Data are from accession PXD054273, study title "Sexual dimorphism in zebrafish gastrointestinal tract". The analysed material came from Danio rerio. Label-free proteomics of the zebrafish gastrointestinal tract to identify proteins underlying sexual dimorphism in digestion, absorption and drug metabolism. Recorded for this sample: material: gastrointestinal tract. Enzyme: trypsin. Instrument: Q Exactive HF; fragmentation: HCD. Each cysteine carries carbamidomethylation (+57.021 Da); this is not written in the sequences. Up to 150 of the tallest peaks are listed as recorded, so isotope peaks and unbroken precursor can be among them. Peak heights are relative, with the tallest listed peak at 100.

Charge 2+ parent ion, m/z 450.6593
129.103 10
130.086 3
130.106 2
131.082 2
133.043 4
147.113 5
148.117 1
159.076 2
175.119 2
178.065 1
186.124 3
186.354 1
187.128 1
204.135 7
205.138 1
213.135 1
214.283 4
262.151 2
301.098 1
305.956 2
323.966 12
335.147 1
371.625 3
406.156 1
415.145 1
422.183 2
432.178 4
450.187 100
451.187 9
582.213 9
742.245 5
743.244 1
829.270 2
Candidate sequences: {"ASCCCSR": "99%"}
PTMs: only the fixed ones
Molecular formula: C30H53N13O13S3
Mass error: -0.8 ppm
Intensity explained: 18%
Bonds covered: 6 of 6
Source protein: Fibrillin-1 (fbn1, A0AC58HW06)
Organism: Danio rerio
Neutral mass: 899.304 Da
Order not fixed by the main ion series: none
Marked peaks:
  131.082 a2
  133.043 imm. C(cam)
  159.076 b2
  175.119 y1
  262.151 y2
  301.098 b3-H2O
  371.625 y5²⁺
  415.145 y6²⁺
  422.183 y3
  582.213 y4
  742.245 y5
  743.244 y5 M+1
  829.270 y6